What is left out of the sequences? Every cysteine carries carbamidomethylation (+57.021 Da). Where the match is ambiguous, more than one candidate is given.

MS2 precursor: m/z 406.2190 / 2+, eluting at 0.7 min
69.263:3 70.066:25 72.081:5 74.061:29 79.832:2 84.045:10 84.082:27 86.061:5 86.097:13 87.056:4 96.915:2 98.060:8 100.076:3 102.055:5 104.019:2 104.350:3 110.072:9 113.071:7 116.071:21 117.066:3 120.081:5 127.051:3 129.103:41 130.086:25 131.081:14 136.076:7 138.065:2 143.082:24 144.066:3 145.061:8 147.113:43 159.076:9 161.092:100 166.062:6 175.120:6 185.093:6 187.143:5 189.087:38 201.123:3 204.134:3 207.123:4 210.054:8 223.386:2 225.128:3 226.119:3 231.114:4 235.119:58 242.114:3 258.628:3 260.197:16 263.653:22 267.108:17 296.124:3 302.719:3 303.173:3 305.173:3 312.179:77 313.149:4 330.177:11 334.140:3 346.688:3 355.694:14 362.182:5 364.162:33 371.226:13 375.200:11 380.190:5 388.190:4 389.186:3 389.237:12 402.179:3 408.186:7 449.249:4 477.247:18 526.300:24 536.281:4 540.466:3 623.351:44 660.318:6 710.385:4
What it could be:
1. TSPHEIK: confident, 99%
Modifications: none | Theoretical neutral mass: 810.4236 Da | Mass error: -0.1 ppm | Backbone bonds with an ion: 6 of 6 | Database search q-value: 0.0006 | From protein: MaoC-like domain-containing protein (maoc-1, Q19058) | Organism: Caenorhabditis elegans | Stretches of unproven order: none
Annotated peaks: 147.113 -> y1+, 260.197 -> y2+, 389.237 -> y3+, 526.300 -> y4+, 263.653 -> y4++, 623.351 -> y5+, 312.179 -> y5++, 710.385 -> y6+, 355.694 -> y6++, 189.087 -> b2+, 129.103 -> y1-H2O+, 130.086 -> y1-NH3+, 371.226 -> y3-H2O+, 303.173 -> y5-H2O++, 346.688 -> y6-H2O++, 74.061 -> a1+, 161.092 -> a2+, 185.093 -> internal-SP, 207.123 -> internal-PH-CO, 235.119 -> internal-PH, 267.108 -> internal-HE, 362.182 -> internal-HEI-H2O, 364.162 -> internal-PHE, 380.190 -> internal-HEI, 477.247 -> internal-PHEI, 70.066 -> imm. P, 84.045 -> imm. E-H2O, 84.082 -> imm. K-NH3, 86.097 -> imm. L/I, 102.055 -> imm. E, 110.072 -> imm. H

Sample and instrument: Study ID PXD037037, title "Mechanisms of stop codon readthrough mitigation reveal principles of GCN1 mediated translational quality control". Organisms in this study: Caenorhabditis elegans and Homo sapiens. Proteins were subjected to digestion with trypsin. These are HCD spectra acquired on Q Exactive HF.